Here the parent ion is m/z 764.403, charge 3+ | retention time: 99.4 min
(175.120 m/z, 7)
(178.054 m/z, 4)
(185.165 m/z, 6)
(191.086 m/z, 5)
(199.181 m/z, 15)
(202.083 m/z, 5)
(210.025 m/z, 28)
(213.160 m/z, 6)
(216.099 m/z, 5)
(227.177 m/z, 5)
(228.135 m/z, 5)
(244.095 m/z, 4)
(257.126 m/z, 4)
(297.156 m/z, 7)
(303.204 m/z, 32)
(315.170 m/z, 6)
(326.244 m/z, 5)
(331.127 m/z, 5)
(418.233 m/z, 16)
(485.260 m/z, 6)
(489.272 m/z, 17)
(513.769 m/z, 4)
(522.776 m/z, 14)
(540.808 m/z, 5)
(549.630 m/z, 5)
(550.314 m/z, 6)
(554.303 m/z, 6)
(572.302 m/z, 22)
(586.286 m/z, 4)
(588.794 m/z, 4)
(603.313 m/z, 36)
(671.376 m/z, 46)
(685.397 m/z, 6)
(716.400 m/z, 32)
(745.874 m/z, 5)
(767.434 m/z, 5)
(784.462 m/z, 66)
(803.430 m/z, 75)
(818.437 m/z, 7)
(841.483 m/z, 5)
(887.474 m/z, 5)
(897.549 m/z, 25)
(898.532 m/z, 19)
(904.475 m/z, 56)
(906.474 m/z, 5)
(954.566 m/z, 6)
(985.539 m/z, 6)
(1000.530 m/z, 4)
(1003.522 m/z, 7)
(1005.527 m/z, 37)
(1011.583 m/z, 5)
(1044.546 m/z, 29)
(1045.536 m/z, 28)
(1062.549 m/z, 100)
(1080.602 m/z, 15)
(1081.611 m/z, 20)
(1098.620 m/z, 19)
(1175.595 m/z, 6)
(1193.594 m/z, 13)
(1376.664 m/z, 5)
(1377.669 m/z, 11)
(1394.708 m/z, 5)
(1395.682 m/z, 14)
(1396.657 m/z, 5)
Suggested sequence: TNDKLVILGGSMGTTSLNADGVK
Match probability: 0.99
PTMs: none; Elemental formula: C96H167N27O35S; Calculated monoisotopic mass: 2290.1839 Da; Cleavages seen: 18 of 22; Measured neutral mass: 2290.187 Da; Order not shown by the fragments: T1-N2, K4-L5, G21-K23
Fragment assignments: {"303.204": "y3", "418.233": "y4", "489.272": "y5", "603.313": "y6", "716.400": "y7", "803.430": "y8", "904.475": "y9", "1005.527": "y10", "1062.549": "y11", "1193.594": "y12", "216.099": "b2", "331.127": "b3", "572.302": "b5", "671.376": "b6", "784.462": "b7", "897.549": "b8", "954.566": "b9", "1011.583": "b10", "1098.620": "b11", "586.286": "y6-NH3", "1044.546": "y11-H2O", "522.776": "y11-H2O++", "1175.595": "y12-H2O", "588.794": "y12-NH3++", "1376.664": "y15-H2O", "745.874": "y16-NH3++", "554.303": "b5-H2O", "767.434": "b7-NH3", "1080.602": "b11-H2O", "540.808": "b11-H2O++", "185.165": "internal-LV-CO", "199.181": "internal-IL-CO", "202.083": "internal-GGS", "213.160": "internal-LV", "227.177": "internal-IL", "228.135": "internal-LN", "244.095": "internal-ADG", "297.156": "internal-SLN-H2O", "315.170": "internal-SLN", "326.244": "internal-LVI"}

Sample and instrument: Digestion enzyme: trypsin. The measurements were made on Q Exactive.